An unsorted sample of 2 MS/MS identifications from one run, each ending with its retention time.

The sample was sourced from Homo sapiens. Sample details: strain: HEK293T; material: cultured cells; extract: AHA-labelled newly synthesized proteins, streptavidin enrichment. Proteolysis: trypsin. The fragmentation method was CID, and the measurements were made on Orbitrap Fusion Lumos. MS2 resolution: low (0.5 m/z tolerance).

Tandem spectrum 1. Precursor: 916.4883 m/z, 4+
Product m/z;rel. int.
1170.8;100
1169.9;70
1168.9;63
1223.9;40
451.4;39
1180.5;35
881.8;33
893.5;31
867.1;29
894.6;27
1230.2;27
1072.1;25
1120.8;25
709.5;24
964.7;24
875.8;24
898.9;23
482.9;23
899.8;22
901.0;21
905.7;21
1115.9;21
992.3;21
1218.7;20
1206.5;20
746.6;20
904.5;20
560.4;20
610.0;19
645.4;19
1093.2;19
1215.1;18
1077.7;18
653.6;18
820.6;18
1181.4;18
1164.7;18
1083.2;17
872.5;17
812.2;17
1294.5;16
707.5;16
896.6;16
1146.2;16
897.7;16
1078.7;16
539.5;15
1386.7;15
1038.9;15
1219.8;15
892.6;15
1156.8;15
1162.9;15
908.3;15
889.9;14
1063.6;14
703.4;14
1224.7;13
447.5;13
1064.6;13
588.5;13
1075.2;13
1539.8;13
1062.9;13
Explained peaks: y1 = 451.4, y2 = 588.5, y3 = 645.4, y4 = 746.6, y5 = 893.5, y8 = 1218.7, y8 2+ = 610.0, y9 2+ = 653.6, y17 2+ = 1294.5, y24 3+ = 1083.2, b8 = 892.6, b16 2+ = 898.9, b18-H2O 2+ = 1170.8, y14 2+ or y25 3+ = 1120.8, y8 isotope = 1219.8
Plausible peptides:
  FRLAAFADALEFADEEK(tmtpro)ESPVEFTGHK(tmtpro): 90%
Retention time: 126.8 min

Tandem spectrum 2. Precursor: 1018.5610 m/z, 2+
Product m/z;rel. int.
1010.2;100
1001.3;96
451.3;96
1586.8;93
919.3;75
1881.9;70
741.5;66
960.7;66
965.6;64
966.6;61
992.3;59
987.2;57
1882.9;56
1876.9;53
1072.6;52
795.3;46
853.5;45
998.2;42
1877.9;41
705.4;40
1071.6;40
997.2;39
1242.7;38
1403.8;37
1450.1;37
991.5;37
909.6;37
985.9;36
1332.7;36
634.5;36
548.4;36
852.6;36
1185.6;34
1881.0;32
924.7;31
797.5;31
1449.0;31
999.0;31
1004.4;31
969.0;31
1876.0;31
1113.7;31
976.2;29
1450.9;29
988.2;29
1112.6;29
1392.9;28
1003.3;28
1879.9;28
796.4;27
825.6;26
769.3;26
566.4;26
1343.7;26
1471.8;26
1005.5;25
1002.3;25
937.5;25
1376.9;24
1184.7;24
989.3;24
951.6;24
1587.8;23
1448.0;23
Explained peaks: y1 = 451.3, y2 = 566.4, y5 = 924.7, y6 = 1071.6, y7 = 1184.7, b3 = 634.5, b4 = 705.4, b5 = 852.6, b6 = 965.6, b7 = 1112.6, a6 = 937.5
Plausible peptides:
  (tmtpro)-SLEAFIFETQDK(tmtpro): 99%
Retention time: 77.8 min